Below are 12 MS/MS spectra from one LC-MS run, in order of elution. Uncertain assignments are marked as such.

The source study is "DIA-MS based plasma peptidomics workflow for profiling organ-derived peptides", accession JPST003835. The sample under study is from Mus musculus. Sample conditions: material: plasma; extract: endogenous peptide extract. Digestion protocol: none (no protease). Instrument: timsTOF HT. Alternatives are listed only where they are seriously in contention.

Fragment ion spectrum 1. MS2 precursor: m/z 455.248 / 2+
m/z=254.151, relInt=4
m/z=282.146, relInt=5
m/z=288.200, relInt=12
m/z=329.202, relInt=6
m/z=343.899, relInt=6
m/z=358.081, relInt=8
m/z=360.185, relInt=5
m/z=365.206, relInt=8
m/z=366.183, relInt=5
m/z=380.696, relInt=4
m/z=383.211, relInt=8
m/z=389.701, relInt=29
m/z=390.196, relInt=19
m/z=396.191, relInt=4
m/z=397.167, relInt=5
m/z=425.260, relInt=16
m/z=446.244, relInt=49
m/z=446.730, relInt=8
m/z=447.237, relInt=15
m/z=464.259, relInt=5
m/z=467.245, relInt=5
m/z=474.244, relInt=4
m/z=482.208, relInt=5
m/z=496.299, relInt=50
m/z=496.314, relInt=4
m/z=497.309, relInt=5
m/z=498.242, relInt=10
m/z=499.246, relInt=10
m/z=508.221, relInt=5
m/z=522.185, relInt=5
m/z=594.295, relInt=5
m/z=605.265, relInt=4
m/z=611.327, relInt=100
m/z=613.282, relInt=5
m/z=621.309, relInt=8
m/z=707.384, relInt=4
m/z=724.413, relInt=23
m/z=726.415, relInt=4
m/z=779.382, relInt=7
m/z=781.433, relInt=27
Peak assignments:
288.200: y2 +RI
425.260: y3 +H
496.299: y4 +A
611.327: y5 +D
724.413: y6 +I
781.433: y7 +G
389.701: b7++
594.295: y5-NH3
707.384: y6-NH3
282.146: b3-NH3
396.191: b4-H2O
397.167: b4-NH3
605.265: b6-NH3
380.696: b7-H2O++
446.244: precursor-H2O++
446.730: precursor-NH3++
365.206: int AHR
Matches:
* QGIDAHRI (secure, 99%)
Elemental formula: C38H64N14O12
Calculated monoisotopic mass: 908.4828 Da
Matched intensity: 69%
Measured neutral mass: 908.481 Da

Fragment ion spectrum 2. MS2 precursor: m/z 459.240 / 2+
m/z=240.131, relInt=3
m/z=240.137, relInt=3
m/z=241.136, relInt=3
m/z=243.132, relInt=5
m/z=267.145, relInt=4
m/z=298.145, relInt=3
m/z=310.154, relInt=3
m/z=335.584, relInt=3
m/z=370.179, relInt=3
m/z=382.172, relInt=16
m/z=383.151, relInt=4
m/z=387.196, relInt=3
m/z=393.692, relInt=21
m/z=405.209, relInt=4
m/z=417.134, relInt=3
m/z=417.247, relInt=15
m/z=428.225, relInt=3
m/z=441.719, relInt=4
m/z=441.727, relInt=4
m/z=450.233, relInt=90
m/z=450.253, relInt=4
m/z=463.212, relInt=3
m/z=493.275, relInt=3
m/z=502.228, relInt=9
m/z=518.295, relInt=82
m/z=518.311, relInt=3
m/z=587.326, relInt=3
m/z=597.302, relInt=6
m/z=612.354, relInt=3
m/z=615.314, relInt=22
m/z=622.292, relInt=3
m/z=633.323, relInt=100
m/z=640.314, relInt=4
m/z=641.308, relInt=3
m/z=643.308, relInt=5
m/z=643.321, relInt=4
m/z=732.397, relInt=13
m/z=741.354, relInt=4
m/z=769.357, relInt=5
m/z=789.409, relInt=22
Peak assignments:
417.247: y3 +REL
518.295: y4 +T
633.323: y5 +D
732.397: y6 +V
789.409: y7 +G
393.692: b7++
243.132: y2-H2O
615.314: y5-H2O
267.145: b3-H2O
382.172: b4-H2O
769.357: b7-NH3
450.233: precursor-H2O++
502.228: int DTRE
Matches:
* QGVDTREL (secure, 99%)
Elemental formula: C37H64N12O15
Calculated monoisotopic mass: 916.4614 Da
Matched intensity: 82%
Measured neutral mass: 916.465 Da

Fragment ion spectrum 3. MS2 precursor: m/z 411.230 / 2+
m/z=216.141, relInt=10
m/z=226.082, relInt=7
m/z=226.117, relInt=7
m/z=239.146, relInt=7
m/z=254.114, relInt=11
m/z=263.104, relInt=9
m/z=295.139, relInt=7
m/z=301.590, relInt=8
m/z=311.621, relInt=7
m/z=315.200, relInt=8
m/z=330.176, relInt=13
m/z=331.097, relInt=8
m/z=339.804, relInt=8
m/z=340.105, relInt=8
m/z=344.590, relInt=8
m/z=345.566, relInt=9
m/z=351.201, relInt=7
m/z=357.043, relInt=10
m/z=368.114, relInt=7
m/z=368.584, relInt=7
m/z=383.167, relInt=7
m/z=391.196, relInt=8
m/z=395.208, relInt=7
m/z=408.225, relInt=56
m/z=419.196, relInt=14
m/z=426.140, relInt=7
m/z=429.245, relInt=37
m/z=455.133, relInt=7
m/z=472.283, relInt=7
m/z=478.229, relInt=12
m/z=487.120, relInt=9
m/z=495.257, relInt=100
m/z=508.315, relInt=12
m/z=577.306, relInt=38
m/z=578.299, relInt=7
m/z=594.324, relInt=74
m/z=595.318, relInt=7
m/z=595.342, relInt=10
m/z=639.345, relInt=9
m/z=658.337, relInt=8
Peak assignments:
408.225: y3 +KNF
495.257: y4 +S
594.324: y5 +V
263.104: y2-NH3
391.196: y3-NH3
478.229: y4-NH3
577.306: y5-NH3
639.345: b7-NH3
315.200: int VSK
330.176: int SKN
429.245: int VSKN
Matches:
* GGIVSKNF (probable, 90%)
Elemental formula: C37H60N10O11
Calculated monoisotopic mass: 820.4443 Da
Matched intensity: 61%
Measured neutral mass: 820.445 Da

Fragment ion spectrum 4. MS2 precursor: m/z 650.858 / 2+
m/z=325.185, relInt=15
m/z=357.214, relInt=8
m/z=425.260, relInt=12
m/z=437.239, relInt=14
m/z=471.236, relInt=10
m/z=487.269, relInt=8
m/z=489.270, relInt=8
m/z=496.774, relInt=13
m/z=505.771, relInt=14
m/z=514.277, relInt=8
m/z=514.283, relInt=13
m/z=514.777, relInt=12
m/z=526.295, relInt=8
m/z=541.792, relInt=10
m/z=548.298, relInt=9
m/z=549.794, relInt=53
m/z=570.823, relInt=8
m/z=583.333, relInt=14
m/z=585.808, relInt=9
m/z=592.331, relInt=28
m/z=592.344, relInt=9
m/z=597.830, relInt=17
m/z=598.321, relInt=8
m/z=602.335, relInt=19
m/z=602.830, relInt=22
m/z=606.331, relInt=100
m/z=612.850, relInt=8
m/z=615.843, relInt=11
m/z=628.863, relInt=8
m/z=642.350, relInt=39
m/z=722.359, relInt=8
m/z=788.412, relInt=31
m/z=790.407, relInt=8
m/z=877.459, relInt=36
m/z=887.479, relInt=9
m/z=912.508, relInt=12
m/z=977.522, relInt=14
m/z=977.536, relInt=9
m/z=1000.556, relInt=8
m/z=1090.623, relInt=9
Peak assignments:
877.459: y8
602.335: y11++ +NLV
325.185: b3 +PNL
912.508: b8
514.277: b9++ +D
549.794: b10++ +A
606.331: b11++ +L
597.830: b11-NH3++
642.350: precursor-NH3++
Matches:
* PNLVTRCKDALA (probable, 95%)
Elemental formula: C55H97N17O17S
Calculated monoisotopic mass: 1299.6969 Da
Matched intensity: 45%
Measured neutral mass: 1299.701 Da

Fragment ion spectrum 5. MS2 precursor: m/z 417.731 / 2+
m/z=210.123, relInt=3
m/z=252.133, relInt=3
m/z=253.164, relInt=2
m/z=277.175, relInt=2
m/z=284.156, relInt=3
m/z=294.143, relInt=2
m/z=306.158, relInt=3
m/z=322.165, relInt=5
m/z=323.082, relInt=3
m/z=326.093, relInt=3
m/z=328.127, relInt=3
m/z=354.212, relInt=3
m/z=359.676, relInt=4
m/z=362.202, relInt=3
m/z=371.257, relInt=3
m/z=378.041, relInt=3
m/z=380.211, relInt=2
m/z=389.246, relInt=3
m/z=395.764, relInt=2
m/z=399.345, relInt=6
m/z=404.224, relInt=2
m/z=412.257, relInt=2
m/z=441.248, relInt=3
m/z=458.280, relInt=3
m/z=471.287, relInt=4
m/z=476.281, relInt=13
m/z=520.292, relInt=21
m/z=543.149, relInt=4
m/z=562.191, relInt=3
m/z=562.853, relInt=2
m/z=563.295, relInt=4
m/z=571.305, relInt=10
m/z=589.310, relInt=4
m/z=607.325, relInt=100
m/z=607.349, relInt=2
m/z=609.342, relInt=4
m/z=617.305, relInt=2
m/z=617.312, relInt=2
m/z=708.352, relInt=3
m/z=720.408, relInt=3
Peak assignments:
306.158: y2 +RM
520.292: y4 +TL
607.325: y5 +S
720.408: y6 +L
252.133: y4-NH3++
589.310: y5-H2O
380.211: y7-H2O++
210.123: b3-H2O
Matches:
* GGLSTLRM (probable, 95%)
Elemental formula: C34H63N11O11S
Calculated monoisotopic mass: 833.4429 Da
Matched intensity: 55%
Measured neutral mass: 833.447 Da

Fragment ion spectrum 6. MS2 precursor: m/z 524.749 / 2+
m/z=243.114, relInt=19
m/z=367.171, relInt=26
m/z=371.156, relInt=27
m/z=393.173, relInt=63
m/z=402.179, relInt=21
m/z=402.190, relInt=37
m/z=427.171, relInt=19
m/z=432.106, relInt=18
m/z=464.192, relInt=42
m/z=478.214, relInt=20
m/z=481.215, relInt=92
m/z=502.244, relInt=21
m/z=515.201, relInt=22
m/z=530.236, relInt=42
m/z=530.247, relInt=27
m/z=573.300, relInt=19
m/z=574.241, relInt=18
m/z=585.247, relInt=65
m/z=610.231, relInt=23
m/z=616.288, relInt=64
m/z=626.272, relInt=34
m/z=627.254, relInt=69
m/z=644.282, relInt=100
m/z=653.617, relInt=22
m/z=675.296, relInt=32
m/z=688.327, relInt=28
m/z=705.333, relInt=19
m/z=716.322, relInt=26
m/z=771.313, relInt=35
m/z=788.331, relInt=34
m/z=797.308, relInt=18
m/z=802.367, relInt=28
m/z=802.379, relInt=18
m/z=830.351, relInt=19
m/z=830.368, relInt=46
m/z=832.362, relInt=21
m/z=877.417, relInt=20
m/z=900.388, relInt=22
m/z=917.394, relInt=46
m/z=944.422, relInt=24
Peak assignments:
705.333: y5
877.417: y7 +AT
243.114: b3 +NGA
481.215: b5 +TH
644.282: b6 +Y
830.351: b7 +W
917.394: b8 +S
464.192: b5-NH3
626.272: b6-H2O
627.254: b6-NH3
616.288: a6
802.367: a7
367.171: int GATH
402.179: int THY
574.241: int HYWS
Matches:
* NGATHYWSL (secure, 98%)
Elemental formula: C48H65N13O14
Calculated monoisotopic mass: 1047.4774 Da
Matched intensity: 46%
Measured neutral mass: 1047.483 Da

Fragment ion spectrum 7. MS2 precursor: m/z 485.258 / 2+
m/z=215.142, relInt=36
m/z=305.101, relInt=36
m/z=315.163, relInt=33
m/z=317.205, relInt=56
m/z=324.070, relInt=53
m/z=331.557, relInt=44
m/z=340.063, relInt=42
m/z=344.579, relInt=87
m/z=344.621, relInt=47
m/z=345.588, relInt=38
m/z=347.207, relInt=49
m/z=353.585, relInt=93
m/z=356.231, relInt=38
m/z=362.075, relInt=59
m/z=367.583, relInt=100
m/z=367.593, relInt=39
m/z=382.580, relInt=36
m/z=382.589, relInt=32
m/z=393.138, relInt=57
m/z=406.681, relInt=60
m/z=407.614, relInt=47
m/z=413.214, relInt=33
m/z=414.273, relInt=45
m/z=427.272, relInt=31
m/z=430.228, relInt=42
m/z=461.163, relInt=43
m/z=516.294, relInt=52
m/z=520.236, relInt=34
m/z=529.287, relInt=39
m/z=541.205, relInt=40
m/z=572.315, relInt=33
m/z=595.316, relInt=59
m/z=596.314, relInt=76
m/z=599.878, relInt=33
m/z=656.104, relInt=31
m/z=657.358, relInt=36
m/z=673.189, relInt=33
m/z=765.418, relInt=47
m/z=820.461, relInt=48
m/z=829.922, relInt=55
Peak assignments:
595.316: y5
765.418: y7 +AV
572.315: b6-H2O
Matches:
* FGAVSKVDF (uncertain, 50%)
* something unlisted (uncertain, 50%)
Measured neutral mass: 968.501 Da

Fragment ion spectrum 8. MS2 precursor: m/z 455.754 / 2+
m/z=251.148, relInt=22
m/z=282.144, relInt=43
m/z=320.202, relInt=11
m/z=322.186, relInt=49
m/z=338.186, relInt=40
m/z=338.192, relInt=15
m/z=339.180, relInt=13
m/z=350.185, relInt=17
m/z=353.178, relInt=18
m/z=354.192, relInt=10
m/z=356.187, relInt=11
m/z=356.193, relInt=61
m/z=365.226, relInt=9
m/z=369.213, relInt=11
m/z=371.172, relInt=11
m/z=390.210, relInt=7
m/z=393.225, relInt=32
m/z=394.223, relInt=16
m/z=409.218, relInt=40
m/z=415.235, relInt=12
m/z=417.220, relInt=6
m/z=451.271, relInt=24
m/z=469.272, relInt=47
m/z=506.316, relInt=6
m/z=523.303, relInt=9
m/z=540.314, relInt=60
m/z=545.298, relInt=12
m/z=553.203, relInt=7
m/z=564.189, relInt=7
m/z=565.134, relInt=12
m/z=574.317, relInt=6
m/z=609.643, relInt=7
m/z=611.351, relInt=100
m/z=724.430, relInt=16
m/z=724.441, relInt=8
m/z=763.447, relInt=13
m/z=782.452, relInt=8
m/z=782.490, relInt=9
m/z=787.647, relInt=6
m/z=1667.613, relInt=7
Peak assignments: nothing assigned
Matches: no peptide assigned
Measured neutral mass: 909.493 Da

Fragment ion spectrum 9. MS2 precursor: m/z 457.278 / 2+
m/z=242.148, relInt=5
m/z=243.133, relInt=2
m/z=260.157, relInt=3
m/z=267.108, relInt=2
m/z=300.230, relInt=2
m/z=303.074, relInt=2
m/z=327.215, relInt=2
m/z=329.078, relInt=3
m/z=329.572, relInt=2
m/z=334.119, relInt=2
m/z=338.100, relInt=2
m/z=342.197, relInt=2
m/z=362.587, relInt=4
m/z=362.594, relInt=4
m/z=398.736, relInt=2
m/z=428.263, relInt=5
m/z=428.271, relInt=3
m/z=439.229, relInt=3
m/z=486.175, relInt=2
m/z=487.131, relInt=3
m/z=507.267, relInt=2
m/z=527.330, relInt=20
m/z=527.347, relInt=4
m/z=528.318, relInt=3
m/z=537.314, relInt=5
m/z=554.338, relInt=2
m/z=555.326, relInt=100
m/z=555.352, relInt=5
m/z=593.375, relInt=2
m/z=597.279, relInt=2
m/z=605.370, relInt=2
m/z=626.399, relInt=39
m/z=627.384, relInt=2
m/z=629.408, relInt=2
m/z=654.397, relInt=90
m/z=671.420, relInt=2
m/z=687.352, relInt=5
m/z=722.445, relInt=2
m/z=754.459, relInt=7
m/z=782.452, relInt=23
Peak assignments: nothing assigned
Matches: unidentified
Measured neutral mass: 912.541 Da

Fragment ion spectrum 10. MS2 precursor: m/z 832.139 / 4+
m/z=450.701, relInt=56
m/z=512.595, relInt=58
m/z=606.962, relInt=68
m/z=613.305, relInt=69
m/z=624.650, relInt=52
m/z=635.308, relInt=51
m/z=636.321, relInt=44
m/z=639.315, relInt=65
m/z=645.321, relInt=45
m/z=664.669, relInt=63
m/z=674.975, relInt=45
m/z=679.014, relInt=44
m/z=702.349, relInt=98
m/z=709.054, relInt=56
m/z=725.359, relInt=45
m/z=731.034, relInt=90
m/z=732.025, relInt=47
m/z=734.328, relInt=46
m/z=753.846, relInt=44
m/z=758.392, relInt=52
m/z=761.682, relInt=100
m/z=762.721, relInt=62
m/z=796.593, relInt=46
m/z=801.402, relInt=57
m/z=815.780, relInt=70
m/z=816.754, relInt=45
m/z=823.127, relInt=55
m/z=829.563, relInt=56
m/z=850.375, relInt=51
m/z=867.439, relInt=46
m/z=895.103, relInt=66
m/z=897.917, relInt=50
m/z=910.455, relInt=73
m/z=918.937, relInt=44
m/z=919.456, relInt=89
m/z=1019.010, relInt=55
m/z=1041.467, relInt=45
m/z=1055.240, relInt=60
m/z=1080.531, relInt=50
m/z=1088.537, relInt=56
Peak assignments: nothing assigned
Matches: no confident match
Measured neutral mass: 3324.527 Da

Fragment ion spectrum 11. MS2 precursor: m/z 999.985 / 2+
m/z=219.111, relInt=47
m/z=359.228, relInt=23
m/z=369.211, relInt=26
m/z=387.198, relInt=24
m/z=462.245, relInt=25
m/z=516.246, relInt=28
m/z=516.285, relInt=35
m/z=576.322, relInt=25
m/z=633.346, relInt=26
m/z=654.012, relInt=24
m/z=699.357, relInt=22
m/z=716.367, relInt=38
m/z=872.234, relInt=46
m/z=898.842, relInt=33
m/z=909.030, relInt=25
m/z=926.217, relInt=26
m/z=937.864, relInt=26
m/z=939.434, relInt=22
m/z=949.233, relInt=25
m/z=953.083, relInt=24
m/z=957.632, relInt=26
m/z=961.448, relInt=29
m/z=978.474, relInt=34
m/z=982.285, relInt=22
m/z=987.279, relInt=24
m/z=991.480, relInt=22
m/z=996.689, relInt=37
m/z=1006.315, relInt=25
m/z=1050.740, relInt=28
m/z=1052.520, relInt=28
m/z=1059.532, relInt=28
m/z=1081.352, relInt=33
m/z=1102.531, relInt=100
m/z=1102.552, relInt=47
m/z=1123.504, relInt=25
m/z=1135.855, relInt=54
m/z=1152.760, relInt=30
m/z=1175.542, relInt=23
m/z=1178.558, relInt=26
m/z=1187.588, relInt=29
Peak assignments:
1102.531: y10
369.211: b4-H2O
716.367: b7-H2O
1178.558: b11-H2O
991.480: precursor-NH3++
Matches:
* LSSVAFEYPSDAVEEVTR (outside chance, 35%)
* something unlisted (favoured, 65%)
Measured neutral mass: 1997.955 Da

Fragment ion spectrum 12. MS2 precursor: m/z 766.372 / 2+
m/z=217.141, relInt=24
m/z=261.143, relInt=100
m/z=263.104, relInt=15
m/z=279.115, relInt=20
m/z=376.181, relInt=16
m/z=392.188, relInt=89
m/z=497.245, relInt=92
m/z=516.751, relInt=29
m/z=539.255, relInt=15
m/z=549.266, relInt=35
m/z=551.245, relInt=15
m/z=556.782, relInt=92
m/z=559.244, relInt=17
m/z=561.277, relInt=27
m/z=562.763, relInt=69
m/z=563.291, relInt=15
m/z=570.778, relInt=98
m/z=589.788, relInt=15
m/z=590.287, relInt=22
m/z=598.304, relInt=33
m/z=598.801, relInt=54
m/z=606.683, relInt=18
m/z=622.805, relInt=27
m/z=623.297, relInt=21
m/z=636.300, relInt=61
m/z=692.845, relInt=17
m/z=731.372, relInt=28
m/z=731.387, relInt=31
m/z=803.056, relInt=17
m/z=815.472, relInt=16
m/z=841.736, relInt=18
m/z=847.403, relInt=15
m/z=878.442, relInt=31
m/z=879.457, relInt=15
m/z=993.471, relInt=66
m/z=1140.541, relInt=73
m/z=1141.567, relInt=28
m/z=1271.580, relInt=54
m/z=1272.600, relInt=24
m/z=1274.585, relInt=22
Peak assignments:
261.143: y2 +LE
392.188: y3 +M
539.255: y4 +F
561.277: b4
731.387: b6 +GL
878.442: b7 +F
993.471: b8 +D
497.245: b8++
1140.541: b9 +F
570.778: b9++
1271.580: b10 +M
636.300: b10++
692.845: b11++ +L
263.104: int FD
279.115: int FM
Matches:
* FEQRGLFDFMLE (probable, 95%)
Elemental formula: C71H102N16O20S
Calculated monoisotopic mass: 1530.7177 Da
Matched intensity: 53%
Measured neutral mass: 1530.729 Da